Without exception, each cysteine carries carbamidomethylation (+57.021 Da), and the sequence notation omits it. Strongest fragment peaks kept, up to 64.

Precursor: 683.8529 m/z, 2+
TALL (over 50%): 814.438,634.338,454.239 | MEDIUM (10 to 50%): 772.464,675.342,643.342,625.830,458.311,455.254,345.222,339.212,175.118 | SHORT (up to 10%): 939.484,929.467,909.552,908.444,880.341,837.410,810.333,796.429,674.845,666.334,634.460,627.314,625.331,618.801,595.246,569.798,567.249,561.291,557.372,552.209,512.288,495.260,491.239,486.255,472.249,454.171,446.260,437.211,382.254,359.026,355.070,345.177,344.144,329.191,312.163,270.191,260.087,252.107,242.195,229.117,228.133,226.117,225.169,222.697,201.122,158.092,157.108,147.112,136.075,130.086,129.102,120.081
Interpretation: LDDNHSQVLGLR [firm, 99%]
PTMs: none | Chemical formula: C57H95N19O20 | Matched intensity: 30% | Bonds covered: 8 of 11 | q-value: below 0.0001 | Protein: Kinetochore protein Spc25 (Spc25, Q3UA16) | Residues: 24-35 | Species: Mus musculus | Neutral mass: 1365.691 Da | Residues the ladder does not order: N4-H5, S6-Q7, G10-L11
Fragment annotation:
- 772.464: y7+
- 175.118: y1+
- 675.342: parent-NH3++
- 345.222: y3+
- 458.311: y4+
- 567.249: a5+
- 627.314: y11++
- 557.372: y5+
- 569.798: y10++
- 270.191: y2-H2O+
- 158.092: y1-NH3+
- 674.845: parent-H2O++
- 595.246: b5+
- 201.122: a2+
- 618.801: y11-NH3++
- 157.108: y1-H2O+
- 229.117: b2+
- 446.260: y8-H2O++
- 561.291: y10-NH3++
- 512.288: y9++
- 344.144: b3+
- 810.333: b7+

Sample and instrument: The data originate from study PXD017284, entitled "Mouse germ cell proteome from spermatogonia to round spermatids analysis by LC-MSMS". Sample from Mus musculus. The sample: material: male germ cells; fraction: fraction 1. Digested with trypsin. Spectra were recorded on Q Exactive HF using HCD fragmentation.